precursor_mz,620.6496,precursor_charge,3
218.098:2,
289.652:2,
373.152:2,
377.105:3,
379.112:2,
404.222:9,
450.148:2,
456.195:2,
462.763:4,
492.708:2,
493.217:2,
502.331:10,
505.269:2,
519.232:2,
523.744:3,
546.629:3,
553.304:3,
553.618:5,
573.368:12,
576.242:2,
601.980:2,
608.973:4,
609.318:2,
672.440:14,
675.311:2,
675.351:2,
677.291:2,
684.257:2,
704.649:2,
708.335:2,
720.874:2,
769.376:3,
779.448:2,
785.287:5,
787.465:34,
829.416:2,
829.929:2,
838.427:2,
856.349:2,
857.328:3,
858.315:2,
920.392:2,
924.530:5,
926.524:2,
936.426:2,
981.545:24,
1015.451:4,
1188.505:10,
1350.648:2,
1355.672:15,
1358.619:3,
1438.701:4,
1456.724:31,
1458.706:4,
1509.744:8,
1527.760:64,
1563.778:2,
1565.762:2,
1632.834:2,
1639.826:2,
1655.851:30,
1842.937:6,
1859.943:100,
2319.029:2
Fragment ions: 502.331 y(4), 573.368 y(5) +A, 672.440 y(6) +V, 787.465 y(7) +D, 924.530 y(8) +H, 462.763 y(8)++, 981.545 y(9) +G, 1355.672 y(12) +DC[Carbamidomethyl]V, 1456.724 y(13) +T, 1527.760 y(14) +A, 1655.851 y(15) +K, 404.222 b(4), 505.269 b(5) +T, 936.426 b(9), 1188.505 b(11) +HD, 1358.619 b(13) +VA, 1438.701 y(13)-H2O, 1509.744 y(14)-H2O, 1859.943 precursor
What it could be: {"GFKATDC[Carbamidomethyl]VGHDVATLLR": 0.99}
Mods: carbamidomethylation on C7
Elemental formula: C80H130N24O25S
Bonds covered: 10 of 16
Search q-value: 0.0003
Protein: Hexokinase-1 (Hk1, P17710)
Position in protein: 678-694
Residues the ladder does not order: G1-F2, D6-V8, T14-R17

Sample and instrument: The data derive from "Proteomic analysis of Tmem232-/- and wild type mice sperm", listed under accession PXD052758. The sample is from Mus musculus. Recorded for this sample: material: sperm from caudal epididymis; time: 8 weeks old; multiplexed genotypes: Tmem232 knockout and wild type. The digest was prepared with trypsin. Measurements were performed with timsTOF Pro as the instrument. These are deconvoluted peaks, so an ion of higher charge, the precursor included, can appear at its 1+ m/z.